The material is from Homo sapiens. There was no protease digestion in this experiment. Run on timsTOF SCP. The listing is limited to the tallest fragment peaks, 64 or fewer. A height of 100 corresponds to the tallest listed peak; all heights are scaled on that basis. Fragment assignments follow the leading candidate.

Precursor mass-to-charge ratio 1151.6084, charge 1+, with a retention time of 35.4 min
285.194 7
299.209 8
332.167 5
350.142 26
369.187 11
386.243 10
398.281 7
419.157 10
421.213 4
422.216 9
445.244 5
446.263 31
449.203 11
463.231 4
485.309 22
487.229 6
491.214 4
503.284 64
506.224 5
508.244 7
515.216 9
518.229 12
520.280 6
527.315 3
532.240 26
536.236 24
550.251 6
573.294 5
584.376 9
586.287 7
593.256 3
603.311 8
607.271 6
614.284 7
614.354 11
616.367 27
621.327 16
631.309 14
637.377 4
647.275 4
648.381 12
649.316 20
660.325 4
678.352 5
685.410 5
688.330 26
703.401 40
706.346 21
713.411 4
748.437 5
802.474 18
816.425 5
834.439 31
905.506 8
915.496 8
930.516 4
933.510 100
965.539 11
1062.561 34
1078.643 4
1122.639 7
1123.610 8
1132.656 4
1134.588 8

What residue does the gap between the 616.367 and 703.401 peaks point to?
The interval measures 87.034 and matches serine (S), residue mass 87.032.

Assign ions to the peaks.
446.26 [y4], 503.28 [y5 +G], 616.37 [y6 +L], 703.40 [y7 +S], 802.47 [y8 +V], 965.54 [y9 +Y], 350.14 [b3 +GEY], 449.20 [b4 +V], 536.24 [b5 +S], 649.32 [b6 +L], 706.35 [b7 +G], 834.44 [b8 +K], 933.51 [b9 +V], 1062.56 [b10 +E], 518.23 [b5-H2O], 631.31 [b6-H2O], 688.33 [b7-H2O], 816.43 [b8-H2O], 915.50 [b9-H2O], 421.21 [a4], 508.24 [a5], 621.33 [a6], 678.35 [a7], 905.51 [a9], 1134.59 [parent-NH3], 285.19 [internal GKV], 299.21 [internal LGK], 386.24 [internal SLGK], 398.28 [internal LGKV]

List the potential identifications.
GEYVSLGKVEA (near certain)